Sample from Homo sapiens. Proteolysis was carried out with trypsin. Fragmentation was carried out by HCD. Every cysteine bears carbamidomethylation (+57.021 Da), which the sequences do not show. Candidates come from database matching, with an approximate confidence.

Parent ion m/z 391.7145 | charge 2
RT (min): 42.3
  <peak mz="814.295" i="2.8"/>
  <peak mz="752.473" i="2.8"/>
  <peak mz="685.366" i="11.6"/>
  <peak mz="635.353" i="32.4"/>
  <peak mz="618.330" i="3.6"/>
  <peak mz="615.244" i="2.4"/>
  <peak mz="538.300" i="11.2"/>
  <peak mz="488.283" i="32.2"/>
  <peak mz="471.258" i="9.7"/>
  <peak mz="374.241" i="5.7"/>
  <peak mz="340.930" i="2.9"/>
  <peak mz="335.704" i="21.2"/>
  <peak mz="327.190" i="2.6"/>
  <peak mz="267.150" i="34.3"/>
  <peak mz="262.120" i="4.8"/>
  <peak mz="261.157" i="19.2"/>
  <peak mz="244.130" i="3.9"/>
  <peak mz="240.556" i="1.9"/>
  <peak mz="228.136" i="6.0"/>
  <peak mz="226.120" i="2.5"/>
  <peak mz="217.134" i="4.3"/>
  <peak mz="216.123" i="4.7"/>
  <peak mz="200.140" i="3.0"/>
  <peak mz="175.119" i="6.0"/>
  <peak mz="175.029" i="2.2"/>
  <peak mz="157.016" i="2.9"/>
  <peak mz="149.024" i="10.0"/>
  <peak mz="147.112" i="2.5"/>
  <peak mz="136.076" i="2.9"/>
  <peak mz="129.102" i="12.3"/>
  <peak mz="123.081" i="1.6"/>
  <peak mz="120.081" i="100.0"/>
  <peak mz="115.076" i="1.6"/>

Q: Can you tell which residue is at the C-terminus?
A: Lysine (K)

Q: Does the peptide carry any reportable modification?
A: No.

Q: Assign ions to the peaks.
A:
* 147.112 = y1
* 261.157 = y2
* 374.241 = y3
* 488.283 = y4
* 635.353 = y5
* 129.102 = y1-H2O
* 244.130 = y2-NH3
* 471.258 = y4-NH3
* 618.330 = y5-NH3
* 267.150 = a2
* 200.140 = internal NL-CO
* 228.136 = internal NL
* 262.120 = internal FN
* 120.081 = imm. F

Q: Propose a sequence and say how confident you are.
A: {"FFNLNK": "99%"}

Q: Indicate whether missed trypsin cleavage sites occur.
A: There are none.

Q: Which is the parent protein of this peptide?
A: Cytoplasmic aconitate hydratase (ACO1, P21399), residues 21 to 26.

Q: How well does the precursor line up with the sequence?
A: The calculated m/z is 391.7134, so the error is +2.8 ppm.

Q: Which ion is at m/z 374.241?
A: At m/z 374.241: y3, corresponding to the last 3 residues (LNK), charge 1+.